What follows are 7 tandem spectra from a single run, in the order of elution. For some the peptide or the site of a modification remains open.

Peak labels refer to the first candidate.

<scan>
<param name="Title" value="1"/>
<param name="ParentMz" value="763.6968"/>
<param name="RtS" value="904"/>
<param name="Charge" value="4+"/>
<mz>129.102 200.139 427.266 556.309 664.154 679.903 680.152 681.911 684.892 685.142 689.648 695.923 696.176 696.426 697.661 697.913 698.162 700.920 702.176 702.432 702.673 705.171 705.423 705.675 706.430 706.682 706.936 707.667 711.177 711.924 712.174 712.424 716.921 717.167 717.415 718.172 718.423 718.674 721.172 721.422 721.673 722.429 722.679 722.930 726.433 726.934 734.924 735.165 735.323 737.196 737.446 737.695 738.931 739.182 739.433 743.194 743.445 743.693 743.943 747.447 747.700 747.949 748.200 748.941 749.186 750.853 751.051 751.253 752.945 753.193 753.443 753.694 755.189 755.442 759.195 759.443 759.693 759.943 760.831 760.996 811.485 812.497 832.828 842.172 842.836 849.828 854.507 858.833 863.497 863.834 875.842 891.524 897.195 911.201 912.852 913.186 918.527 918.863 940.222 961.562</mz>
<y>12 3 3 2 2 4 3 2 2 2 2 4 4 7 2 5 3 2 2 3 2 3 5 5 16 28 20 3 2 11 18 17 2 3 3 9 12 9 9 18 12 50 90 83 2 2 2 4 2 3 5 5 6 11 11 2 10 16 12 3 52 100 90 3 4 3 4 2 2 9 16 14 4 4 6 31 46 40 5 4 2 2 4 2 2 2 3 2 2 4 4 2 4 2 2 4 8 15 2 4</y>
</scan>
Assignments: 832.828 is y(19)+++; 875.842 is y(20)+++ +E; 918.527 is y(21)+++ +Q; 721.172 is y(22)++++ +K; 738.931 is y(23)++++ +A; 427.266 is b(4)+; 556.309 is b(5)+ +E; 812.497 is b(7)+ +KK; 858.833 is b(21)+++; 747.700 is p-CH4SO++++; 759.195 is p-H2O++++; 759.443 is p-NH3++++; 721.422 is y(22)++++ isotope; 721.673 is y(22)++++ 2nd isotope; 739.182 is y(23)++++ isotope; 739.433 is y(23)++++ 2nd isotope; 747.949 is p-CH4SO++++ isotope; 748.200 is p-CH4SO++++ 2nd isotope; 759.693 is p-NH3++++ isotope; 759.943 is p-NH3++++ 2nd isotope; 918.863 is y(21)+++ isotope
Leading candidate: VAKQEKKKKKTGRAKRRM(ox)QYNRRF, probability 0.60
Precursor neutral mass: 3050.758 Da

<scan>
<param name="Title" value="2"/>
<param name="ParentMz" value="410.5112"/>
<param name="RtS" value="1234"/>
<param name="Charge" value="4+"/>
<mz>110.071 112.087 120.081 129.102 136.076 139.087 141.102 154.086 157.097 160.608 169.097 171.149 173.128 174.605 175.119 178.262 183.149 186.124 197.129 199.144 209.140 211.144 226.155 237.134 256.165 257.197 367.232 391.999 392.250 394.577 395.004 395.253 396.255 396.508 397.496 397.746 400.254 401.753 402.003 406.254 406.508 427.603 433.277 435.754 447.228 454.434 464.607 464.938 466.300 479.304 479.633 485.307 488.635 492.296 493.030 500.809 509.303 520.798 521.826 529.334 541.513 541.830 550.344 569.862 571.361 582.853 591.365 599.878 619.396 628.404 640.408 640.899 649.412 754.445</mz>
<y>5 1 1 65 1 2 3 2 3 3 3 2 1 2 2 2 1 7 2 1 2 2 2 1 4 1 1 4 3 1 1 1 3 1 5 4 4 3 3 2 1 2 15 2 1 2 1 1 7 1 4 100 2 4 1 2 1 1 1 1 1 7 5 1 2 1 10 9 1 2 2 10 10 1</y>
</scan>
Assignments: 175.119 is y(1)+ +R; 447.228 is y(4)+ +SGQ; 500.809 is y(8)++; 550.344 is y(9)++ +V; 367.232 is y(9)+++; 599.878 is y(10)++ +V; 400.254 is y(10)+++; 649.412 is y(11)++ +V; 433.277 is y(11)+++; 466.300 is y(12)+++ +V; 485.307 is y(13)+++ +G; 396.255 is y(14)++++ +K; 186.124 is b(2)+ +GK; 435.754 is y(7)-NH3++; 492.296 is y(8)-NH3++; 541.830 is y(9)-NH3++; 591.365 is y(10)-NH3++; 640.899 is y(11)-NH3++; 169.097 is b(2)-NH3+; 406.254 is p-NH3++++; 129.102 is internal GV-CO; 157.097 is internal GV; 171.149 is internal VV-CO; 199.144 is internal VV; 256.165 is internal GVV; 112.087 is imm R-NH3; 396.508 is y(14)++++ isotope; 406.508 is p-NH3++++ isotope
Leading candidate: GKGVVVVIKRRSGQR, probability 0.99
Molecular formula: C70H131N27O18
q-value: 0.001
Precursor neutral mass: 1638.016 Da

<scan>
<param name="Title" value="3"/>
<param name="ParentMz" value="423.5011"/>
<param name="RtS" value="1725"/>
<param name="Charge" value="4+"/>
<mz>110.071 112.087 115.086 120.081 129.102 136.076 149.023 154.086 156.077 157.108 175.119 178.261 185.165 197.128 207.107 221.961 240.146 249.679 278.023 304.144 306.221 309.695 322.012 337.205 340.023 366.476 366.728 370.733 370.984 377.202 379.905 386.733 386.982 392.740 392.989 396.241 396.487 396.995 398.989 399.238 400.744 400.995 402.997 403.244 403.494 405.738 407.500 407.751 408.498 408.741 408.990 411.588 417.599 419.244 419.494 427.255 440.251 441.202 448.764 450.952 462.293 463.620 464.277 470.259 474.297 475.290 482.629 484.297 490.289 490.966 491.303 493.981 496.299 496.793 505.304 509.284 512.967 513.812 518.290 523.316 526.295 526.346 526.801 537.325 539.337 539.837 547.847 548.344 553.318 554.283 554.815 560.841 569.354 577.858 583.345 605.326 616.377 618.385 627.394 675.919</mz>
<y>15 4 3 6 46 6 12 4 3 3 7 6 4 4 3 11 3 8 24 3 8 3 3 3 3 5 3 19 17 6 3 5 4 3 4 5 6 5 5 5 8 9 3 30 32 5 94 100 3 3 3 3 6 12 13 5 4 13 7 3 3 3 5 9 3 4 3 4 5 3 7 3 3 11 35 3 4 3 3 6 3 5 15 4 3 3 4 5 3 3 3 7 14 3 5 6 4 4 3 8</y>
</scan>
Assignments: 175.119 is y(1)+ +R; 448.764 is y(6)++; 505.304 is y(7)++ +I; 337.205 is y(7)+++; 569.354 is y(8)++ +K; 379.905 is y(8)+++; 417.599 is y(9)+++ +L; 304.144 is b(2)+ +M(ox)R; 441.202 is b(3)+ +H; 554.283 is b(4)+ +L; 157.108 is y(1)-H2O+; 616.377 is y(4)-H2O+; 440.251 is y(6)-NH3++; 496.793 is y(7)-NH3++; 560.841 is y(8)-NH3++; 240.146 is b(2)-CH4SO+; 377.202 is b(3)-CH4SO+; 490.289 is b(4)-CH4SO+; 618.385 is b(5)-CH4SO+; 526.295 is a(4)+; 407.500 is p-CH4SO++++; 419.244 is p-NH3++++; 110.071 is imm H; 112.087 is imm R-NH3; 120.081 is imm F; 136.076 is imm Y; 407.751 is p-CH4SO++++ isotope; 419.494 is p-NH3++++ isotope
Leading candidate: M(ox)RHLKIVYRRFR, probability 0.99
Molecular formula: C76H127N27O15S
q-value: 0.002
Precursor neutral mass: 1689.975 Da

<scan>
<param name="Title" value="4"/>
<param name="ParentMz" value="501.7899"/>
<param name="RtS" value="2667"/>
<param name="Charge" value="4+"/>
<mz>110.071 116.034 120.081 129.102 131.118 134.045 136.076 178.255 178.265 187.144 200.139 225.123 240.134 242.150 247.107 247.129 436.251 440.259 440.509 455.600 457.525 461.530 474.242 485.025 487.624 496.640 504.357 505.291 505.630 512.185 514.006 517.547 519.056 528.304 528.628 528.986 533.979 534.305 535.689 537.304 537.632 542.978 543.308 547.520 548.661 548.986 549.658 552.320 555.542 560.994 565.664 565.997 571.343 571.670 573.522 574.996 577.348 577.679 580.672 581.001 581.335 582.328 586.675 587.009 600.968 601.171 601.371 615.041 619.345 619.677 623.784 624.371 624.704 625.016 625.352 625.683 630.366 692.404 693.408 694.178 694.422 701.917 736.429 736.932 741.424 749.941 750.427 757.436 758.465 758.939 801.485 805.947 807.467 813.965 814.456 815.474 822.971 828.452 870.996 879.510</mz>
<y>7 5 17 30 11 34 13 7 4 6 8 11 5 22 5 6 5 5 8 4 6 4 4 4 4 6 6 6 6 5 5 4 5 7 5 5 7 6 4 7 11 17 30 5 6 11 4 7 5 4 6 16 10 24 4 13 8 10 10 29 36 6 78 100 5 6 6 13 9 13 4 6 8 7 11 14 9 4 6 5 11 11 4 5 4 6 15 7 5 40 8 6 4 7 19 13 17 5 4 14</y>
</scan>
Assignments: 134.045 is y(1)+ +D; 247.129 is y(2)+ +I; 242.150 is b(2)+ +IQ; 701.917 is b(11)++; 758.465 is b(12)++ +I; 548.661 is b(13)+++ +Q; 879.510 is b(14)++ +N; 586.675 is b(14)+++; 624.371 is b(15)+++ +I; 116.034 is y(1)-H2O+; 225.123 is b(2)-NH3+; 693.408 is b(11)-NH3++; 749.941 is b(12)-NH3++; 870.996 is b(14)-NH3++; 110.071 is imm H; 587.009 is b(14)+++ isotope; 624.704 is b(15)+++ isotope
Leading candidate: IQEKLQQLKRHIQNID, probability 0.90
Molecular formula: C87H150N28O26
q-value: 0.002
Precursor neutral mass: 2003.130 Da

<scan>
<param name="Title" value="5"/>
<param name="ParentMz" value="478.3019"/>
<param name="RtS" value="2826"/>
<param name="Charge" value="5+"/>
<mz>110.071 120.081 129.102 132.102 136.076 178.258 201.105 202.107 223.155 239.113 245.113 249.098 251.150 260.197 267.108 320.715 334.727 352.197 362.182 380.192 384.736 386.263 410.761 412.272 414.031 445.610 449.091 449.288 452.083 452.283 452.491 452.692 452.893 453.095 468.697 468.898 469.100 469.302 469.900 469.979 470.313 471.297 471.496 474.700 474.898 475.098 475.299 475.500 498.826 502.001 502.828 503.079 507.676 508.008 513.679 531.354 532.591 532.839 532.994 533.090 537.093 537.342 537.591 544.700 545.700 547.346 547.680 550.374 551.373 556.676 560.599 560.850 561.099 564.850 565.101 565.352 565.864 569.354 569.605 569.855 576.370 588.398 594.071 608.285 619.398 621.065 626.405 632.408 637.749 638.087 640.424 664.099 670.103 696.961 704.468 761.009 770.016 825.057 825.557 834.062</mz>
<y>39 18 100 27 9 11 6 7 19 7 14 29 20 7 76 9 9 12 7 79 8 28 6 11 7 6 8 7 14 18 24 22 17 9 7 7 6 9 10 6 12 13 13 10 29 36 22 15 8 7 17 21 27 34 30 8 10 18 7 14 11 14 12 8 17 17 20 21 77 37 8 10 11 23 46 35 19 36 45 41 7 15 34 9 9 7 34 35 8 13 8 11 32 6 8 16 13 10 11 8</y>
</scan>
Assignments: 132.102 is y(1)+ +L; 260.197 is y(2)+ +K; 386.263 is y(6)++; 770.016 is y(12)++; 513.679 is y(12)+++; 551.373 is y(13)+++ +L; 594.071 is y(14)+++ +K; 637.749 is y(15)+++ +M; 670.103 is y(16)+++ +P; 452.491 is y(18)^5 +HL; 267.108 is b(2)+ +(ac)-SH; 380.192 is b(3)+ +L; 608.285 is b(5)+ +PM; 704.468 is y(11)-H2O++; 761.009 is y(12)-H2O++; 249.098 is b(2)-H2O+; 362.182 is b(3)-H2O+; 239.113 is a(2)+; 352.197 is a(3)+; 474.700 is p-H2O^5; 474.898 is p-NH3^5; 110.071 is imm H; 452.692 is y(18)^5 isotope; 452.893 is y(18)^5 2nd isotope; 453.095 is y(18)^5 3rd isotope; 475.098 is p-NH3^5 isotope; 475.299 is p-NH3^5 2nd isotope; 475.500 is p-NH3^5 3rd isotope; 638.087 is y(15)+++ isotope
Leading candidate: (ac)-SHLPMKLLRKKIEKRNLKL, probability 0.99
Molecular formula: C108H195N33O25S
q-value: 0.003
Precursor neutral mass: 2386.473 Da

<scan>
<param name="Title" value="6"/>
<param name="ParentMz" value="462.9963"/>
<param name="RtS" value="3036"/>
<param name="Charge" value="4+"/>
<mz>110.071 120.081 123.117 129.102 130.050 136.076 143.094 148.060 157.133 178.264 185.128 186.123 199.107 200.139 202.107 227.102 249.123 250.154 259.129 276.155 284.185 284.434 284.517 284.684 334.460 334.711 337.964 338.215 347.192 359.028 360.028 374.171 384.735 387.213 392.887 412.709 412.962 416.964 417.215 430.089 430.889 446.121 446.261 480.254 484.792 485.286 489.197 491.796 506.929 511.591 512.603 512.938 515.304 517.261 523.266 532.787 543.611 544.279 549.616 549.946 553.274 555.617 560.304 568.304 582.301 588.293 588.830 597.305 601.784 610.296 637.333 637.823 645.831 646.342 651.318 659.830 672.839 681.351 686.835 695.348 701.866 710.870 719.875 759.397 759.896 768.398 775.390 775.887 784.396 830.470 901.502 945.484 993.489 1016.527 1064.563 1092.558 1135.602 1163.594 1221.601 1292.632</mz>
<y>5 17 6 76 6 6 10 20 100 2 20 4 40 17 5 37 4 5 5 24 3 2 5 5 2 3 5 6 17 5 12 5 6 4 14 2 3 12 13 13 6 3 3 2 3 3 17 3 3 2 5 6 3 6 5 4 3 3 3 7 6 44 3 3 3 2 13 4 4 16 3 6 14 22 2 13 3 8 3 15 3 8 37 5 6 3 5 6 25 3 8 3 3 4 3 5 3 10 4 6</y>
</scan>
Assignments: 148.060 is y(1)+ +E; 276.155 is y(2)+ +K; 347.192 is y(3)+ +A; 446.261 is y(4)+ +V; 560.304 is y(5)+ +N; 588.830 is y(10)++; 392.887 is y(10)+++; 646.342 is y(11)++ +D; 719.875 is y(12)++ +F; 480.254 is y(12)+++; 784.396 is y(13)++ +E; 523.266 is y(13)+++; 555.617 is y(14)+++ +P; 416.964 is y(14)++++; 185.128 is b(2)+ +AL; 130.050 is y(1)-H2O+; 259.129 is y(2)-NH3+; 637.333 is y(11)-H2O++; 637.823 is y(11)-NH3++; 710.870 is y(12)-H2O++; 775.390 is y(13)-H2O++; 775.887 is y(13)-NH3++; 157.133 is a(2)+; 186.123 is internal GK; 199.107 is internal PE-CO; 200.139 is internal AK; 227.102 is internal PE; 374.171 is internal PEF; 489.197 is internal PEFD; 120.081 is imm F; 417.215 is y(14)++++ isotope
Leading candidate: ALPEFDGKRFQNVAKE, probability 0.99
Molecular formula: C83H129N23O25
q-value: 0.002
Precursor neutral mass: 1847.956 Da

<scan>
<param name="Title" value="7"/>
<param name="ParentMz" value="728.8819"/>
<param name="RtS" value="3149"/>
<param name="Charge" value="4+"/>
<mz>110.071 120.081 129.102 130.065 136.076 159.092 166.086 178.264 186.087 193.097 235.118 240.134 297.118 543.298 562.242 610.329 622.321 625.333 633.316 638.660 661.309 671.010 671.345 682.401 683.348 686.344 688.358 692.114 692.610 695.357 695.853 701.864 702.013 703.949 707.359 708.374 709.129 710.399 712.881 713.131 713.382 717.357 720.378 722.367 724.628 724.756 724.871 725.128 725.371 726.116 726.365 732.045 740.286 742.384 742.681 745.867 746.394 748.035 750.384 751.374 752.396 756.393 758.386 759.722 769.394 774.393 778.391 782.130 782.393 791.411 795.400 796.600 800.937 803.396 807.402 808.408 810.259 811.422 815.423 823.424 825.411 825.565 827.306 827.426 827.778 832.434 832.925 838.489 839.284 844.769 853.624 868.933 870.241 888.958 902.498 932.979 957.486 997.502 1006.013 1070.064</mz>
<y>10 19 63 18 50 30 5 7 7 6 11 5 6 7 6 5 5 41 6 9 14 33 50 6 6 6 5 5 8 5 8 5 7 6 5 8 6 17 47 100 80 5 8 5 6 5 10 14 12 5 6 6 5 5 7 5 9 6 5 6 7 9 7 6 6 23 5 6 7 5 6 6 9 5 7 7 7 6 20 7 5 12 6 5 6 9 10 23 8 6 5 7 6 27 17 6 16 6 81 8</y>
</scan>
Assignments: 166.086 is y(1)+ +F; 625.333 is y(9)++; 815.423 is y(12)++ +HKD; 888.958 is y(13)++ +F; 957.486 is y(14)++ +H; 638.660 is y(14)+++; 1006.013 is y(15)++ +P; 671.010 is y(15)+++; 1070.064 is y(16)++ +K; 562.242 is b(5)+; 661.309 is b(6)+ +V; 774.393 is b(7)+ +L; 832.434 is b(14)++; 997.502 is y(15)-NH3++; 710.399 is b(7)-CH4SO+; 838.489 is b(8)-CH4SO+; 701.864 is b(12)-H2O++; 823.424 is b(14)-H2O++; 633.316 is a(6)+; 746.394 is a(7)+; 712.881 is p-CH4SO++++; 724.628 is p-NH3++++; 110.071 is imm H; 120.081 is imm F; 159.092 is imm W; 671.345 is y(15)+++ isotope; 713.131 is p-CH4SO++++ isotope; 713.382 is p-CH4SO++++ 2nd isotope
Leading candidate: SRNGM(ox)VLKPHFHKDWQRRVATWF, probability 0.90
Molecular formula: C133H198N42O31S
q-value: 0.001
Precursor neutral mass: 2911.498 Da

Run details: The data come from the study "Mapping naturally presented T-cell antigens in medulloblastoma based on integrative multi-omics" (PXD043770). Sample organism: Homo sapiens. Sample conditions: material: brain tumor tissue; clinical group: medulloblastoma; extract: HLA class II immunoprecipitation (Tü39 and L243). The peptides were measured without protease digestion. The peptide ions were fragmented by HCD; the mass spectrometer was Orbitrap Fusion Lumos.